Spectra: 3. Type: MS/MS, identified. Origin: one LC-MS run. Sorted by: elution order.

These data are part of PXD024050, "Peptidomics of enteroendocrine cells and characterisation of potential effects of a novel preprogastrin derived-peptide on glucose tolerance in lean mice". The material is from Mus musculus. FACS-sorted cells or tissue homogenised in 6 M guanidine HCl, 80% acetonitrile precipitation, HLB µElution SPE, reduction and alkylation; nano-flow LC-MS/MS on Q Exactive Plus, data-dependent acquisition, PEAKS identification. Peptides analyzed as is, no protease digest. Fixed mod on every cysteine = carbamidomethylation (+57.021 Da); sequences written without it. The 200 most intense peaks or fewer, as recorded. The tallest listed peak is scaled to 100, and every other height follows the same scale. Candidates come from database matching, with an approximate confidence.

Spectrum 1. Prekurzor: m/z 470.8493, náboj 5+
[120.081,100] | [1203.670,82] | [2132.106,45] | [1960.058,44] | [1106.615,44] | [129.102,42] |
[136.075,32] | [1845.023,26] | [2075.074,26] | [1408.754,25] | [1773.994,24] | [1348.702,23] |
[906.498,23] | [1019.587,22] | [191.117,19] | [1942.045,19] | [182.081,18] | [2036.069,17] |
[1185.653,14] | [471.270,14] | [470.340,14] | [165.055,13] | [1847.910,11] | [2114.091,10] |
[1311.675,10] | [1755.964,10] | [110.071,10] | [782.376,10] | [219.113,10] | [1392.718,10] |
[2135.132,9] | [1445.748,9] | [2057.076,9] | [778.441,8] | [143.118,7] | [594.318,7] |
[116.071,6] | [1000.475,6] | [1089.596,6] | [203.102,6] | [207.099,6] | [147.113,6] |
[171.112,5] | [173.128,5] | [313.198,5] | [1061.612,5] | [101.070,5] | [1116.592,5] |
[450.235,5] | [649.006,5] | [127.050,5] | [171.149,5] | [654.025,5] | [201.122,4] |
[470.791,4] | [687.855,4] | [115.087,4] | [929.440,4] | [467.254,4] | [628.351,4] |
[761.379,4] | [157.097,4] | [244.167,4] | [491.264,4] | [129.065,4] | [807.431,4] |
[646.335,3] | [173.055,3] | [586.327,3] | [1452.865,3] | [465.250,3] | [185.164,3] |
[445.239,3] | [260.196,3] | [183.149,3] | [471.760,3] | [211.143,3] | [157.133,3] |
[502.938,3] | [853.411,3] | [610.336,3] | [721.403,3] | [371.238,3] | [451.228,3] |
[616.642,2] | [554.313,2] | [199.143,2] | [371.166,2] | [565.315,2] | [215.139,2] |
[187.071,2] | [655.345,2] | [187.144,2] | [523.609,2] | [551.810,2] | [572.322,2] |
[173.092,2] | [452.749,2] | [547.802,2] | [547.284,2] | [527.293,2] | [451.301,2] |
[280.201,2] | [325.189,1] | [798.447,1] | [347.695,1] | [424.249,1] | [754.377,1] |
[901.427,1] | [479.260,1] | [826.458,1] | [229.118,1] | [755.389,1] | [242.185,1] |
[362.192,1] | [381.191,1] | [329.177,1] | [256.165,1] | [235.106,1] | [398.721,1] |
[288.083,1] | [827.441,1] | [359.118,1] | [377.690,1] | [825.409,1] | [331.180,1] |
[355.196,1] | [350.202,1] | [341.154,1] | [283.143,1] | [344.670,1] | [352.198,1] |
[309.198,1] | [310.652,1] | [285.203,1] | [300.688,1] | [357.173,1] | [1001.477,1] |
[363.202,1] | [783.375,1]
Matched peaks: Imm-Q at 101.070; Imm-H at 110.071; Imm-F at 120.081; internal-AG at 129.065; internal-VG-CO at 129.102; internal-AV-CO at 143.118; internal-VG at 157.097; internal-AV at 171.112; internal-GD at 173.055; internal-SI-CO at 173.128; y2-NH3 at 187.071; a2 at 191.117; internal-SI at 201.122; b2 at 219.113; internal-GDD at 288.083; internal-VGR at 313.198; y3 at 341.154; internal-AGDD at 359.118; y8-NH3^2 at 445.239; y18^3 at 654.025; y7 at 807.431; y8 at 906.498; b10 at 1000.475; b10+i at 1001.477; y9 at 1019.587; y10-NH3 at 1089.596; y10 at 1106.615; y11-H2O at 1185.653; y11 at 1203.670; y16-H2O at 1755.964; y16 at 1773.994; y17 at 1845.023; y18-H2O at 1942.045; y18 at 1960.058; y19-H2O at 2057.076; y19 at 2075.074; y20-H2O at 2114.091; y20 at 2132.106
Peptide: FAGDDAPRAVFPSIVGRPRHQG
Conf.: 99%
Bonds covered: 12 of 21

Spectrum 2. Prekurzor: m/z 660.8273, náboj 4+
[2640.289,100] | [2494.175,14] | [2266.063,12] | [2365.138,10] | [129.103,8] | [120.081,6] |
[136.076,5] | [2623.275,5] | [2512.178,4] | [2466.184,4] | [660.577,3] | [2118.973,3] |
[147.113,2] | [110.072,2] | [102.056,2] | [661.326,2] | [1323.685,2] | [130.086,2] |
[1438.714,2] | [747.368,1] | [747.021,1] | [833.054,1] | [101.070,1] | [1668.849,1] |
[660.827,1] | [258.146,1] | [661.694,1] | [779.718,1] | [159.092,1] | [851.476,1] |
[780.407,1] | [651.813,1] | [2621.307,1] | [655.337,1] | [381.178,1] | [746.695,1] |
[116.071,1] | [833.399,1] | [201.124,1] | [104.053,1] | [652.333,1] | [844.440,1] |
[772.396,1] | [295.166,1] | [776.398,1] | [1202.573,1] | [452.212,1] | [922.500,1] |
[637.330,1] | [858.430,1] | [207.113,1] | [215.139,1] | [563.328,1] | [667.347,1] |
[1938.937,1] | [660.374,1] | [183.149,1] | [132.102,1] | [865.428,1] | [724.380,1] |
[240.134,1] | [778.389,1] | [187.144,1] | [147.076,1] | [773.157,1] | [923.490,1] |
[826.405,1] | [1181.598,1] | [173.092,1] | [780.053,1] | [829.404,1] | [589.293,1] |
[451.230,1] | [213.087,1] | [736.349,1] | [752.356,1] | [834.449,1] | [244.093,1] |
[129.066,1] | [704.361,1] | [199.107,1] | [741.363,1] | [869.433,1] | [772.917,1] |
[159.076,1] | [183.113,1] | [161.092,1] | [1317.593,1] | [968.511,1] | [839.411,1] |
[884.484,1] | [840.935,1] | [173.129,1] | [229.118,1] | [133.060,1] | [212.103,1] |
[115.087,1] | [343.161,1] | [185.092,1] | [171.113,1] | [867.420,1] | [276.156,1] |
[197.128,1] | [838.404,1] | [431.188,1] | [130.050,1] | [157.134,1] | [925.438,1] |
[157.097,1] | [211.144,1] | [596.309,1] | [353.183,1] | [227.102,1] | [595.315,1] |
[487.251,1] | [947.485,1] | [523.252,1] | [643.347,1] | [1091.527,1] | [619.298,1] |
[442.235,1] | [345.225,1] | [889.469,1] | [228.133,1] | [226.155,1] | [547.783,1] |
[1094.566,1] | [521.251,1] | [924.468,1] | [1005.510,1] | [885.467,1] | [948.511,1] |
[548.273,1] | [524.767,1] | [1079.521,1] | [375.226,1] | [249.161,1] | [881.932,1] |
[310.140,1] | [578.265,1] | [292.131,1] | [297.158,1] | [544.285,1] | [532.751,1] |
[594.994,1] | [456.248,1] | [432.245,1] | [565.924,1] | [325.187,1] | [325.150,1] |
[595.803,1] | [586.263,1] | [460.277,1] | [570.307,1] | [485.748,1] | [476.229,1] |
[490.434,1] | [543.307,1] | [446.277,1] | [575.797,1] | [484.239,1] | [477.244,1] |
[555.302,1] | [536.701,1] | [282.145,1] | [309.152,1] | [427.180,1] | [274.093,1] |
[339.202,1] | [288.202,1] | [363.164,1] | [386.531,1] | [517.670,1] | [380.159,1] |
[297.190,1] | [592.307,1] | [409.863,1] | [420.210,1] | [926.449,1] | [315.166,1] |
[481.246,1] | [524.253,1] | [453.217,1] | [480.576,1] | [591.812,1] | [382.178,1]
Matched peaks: Imm-E at 102.056; Imm-M at 104.053; Imm-F at 120.081; y1-H2O at 129.103; y1-NH3 at 130.086; Imm-Y at 136.076; y1 at 147.113; y2-H2O at 258.146; y2 at 276.156; y3 at 375.226; b9^2 at 544.285; p^4 at 660.827; b5 at 667.347; b8-H2O at 968.511; b10 at 1202.573; b11 at 1317.593; y11 at 1323.685; y12 at 1438.714; b18 at 2118.973; b19 at 2266.063; b20 at 2365.138; y21-H2O at 2466.184; b21 at 2494.175; p at 2640.289
Peptide: RLFYSTFATDDRREGMTAFVEK
Conf.: 90%
Bonds covered: 8 of 21
Protein's organism: Mus musculus

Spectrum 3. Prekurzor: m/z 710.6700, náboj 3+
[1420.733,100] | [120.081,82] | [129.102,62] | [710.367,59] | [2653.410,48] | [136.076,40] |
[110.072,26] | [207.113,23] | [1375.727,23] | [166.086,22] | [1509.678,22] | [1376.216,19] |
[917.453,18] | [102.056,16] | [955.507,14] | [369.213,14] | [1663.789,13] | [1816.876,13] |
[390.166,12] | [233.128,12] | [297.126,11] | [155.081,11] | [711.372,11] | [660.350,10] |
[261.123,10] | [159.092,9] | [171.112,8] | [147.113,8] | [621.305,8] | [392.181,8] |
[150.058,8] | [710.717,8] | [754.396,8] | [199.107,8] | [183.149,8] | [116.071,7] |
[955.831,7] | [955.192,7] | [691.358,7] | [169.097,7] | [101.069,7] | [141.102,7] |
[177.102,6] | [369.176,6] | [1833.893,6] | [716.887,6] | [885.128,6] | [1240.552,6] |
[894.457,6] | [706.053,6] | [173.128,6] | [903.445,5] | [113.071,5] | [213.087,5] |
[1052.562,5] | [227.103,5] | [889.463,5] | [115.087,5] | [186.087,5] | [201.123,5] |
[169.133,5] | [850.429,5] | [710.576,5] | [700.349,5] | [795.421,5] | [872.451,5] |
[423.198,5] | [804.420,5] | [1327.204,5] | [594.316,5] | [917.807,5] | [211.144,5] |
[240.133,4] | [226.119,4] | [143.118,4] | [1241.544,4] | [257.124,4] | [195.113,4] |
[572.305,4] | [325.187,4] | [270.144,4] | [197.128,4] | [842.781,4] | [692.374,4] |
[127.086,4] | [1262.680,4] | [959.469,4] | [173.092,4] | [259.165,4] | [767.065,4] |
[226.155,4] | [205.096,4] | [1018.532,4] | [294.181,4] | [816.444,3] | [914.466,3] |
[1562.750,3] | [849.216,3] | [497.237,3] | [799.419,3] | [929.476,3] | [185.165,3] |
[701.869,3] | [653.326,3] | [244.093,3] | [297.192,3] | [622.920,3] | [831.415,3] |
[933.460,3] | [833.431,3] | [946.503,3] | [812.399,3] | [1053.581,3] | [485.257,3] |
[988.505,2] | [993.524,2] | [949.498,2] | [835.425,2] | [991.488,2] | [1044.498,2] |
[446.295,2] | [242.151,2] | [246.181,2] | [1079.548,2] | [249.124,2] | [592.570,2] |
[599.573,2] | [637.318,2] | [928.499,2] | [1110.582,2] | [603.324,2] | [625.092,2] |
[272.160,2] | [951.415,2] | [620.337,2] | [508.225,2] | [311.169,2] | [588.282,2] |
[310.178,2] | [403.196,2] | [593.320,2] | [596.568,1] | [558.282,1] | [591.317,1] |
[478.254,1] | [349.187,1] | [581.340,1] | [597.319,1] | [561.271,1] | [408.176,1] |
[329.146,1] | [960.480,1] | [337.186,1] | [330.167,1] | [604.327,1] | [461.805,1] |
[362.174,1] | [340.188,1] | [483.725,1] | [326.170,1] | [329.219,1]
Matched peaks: Imm-Q at 101.069; Imm-E at 102.056; Imm-F at 120.081; Imm-Y at 136.076; y1 at 166.086; internal-PAT at 270.144; y2 at 297.126; internal-PGLG at 325.187; internal-TPGL at 369.213; b3-NH3 at 390.166; y6 at 621.305; b5 at 691.358; b16^2 at 917.453; b9 at 1240.552; b9+i at 1241.544; b12 at 1509.678; b14 at 1663.789; b16-NH3 at 1816.876; b16 at 1833.893
Peptide: YDKQREEYQPATPGLGMF
Conf.: 90%
Bonds covered: 6 of 17
Protein's organism: Mus musculus